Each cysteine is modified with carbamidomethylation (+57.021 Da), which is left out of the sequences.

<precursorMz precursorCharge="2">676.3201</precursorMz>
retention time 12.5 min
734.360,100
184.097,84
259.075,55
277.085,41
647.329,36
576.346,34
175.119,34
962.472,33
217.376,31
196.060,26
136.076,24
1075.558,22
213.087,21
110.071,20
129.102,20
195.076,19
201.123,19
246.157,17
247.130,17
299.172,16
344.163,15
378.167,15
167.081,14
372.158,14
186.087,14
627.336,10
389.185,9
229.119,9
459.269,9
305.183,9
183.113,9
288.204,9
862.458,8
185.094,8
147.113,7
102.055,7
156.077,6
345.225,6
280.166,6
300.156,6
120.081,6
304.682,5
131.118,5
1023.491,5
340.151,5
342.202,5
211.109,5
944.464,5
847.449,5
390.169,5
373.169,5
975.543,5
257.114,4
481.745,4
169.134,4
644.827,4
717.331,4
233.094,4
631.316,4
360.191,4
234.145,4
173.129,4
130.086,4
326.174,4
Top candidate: EM(+15.99)IK(+100.02)SGMNVAR - high, 99%
Chemical formula: C54H94N16O20S2
Precursor mass error: -1.1 ppm
Share of listed intensity explained: 44%
Bonds covered: 8 of 10
Source protein: Pyruvate kinase PKM (Pkm, P52480)
Fragment ions: 102.055: a1 | 175.119: y1 | 213.087: b2-CH4SO | 246.157: y2 | 259.075: b2-H2O | 277.085: b2 | 326.174: b3-CH4SO | 342.202: internal IK(+100.02) | 345.225: y3 | 372.158: b3-H2O | 373.169: internal K(+100.02)SG | 390.169: b3 | 459.269: y4 | 481.745: y8++ | 647.329: y6 | 717.331: y7-NH3 | 734.360: y7 | 944.464: y8-H2O | 962.472: y8 | 1075.558: y9

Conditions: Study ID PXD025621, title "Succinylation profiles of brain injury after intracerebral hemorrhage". The sample material stems from Mus musculus. The protease here was trypsin. Which instrument and fragmentation? Q Exactive HF and HCD.